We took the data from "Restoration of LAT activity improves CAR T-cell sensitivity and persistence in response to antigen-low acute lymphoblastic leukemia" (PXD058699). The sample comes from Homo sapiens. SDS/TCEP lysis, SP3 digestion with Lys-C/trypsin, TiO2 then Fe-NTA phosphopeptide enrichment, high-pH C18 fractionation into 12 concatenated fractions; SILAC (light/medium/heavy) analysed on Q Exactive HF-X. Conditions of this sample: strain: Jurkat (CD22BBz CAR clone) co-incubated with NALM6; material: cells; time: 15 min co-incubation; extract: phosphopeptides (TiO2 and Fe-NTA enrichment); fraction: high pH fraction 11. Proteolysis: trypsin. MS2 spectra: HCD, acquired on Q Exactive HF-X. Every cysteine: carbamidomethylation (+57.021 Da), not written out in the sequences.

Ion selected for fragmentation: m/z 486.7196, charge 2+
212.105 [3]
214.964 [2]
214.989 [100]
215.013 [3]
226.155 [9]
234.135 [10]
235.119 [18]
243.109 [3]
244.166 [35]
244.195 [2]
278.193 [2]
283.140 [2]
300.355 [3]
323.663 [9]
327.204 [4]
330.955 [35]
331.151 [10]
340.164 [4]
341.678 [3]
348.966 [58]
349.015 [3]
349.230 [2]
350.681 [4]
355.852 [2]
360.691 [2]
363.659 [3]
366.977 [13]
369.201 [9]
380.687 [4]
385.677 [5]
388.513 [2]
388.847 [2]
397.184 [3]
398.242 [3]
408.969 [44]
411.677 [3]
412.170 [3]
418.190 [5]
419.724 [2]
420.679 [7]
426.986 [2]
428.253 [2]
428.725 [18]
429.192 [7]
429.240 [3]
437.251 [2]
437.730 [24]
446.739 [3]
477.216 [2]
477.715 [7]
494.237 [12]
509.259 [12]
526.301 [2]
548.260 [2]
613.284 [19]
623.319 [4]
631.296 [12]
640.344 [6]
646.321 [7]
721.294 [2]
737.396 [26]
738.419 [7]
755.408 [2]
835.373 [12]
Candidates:
1. HPNQAT(ph)PK (confidence 99%)
Mods: phosphorylation on T6
Molecular formula: C38H62N13O15P
Calculated monoisotopic mass: 971.4226 Da
Precursor error: +2.1 ppm
Explained intensity: 30%
Bond coverage: 4 of 7
From protein: Enhancer of mRNA-decapping protein 3 (EDC3, Q96F86)
Position in protein: 168-175
Precursor neutral mass: 971.425 Da
Fragment ions: y2-H2O = 226.155, b2 = 235.119, y2 = 244.166, y3-H3PO4 = 327.204, b3-H2O = 331.151, internal PNQ = 340.164, y7-H3PO4 2+ = 369.201, y4-H3PO4 = 398.242, y7 2+ = 418.190, prec-H3PO4 2+ = 437.730, prec-H2O 2+ = 477.715, y5-H3PO4 = 526.301, b5 = 548.260, b6-H3PO4 = 631.296, y6-H3PO4 = 640.344, y6-NH3 = 721.294, y7-H3PO4 = 737.396, y7 = 835.373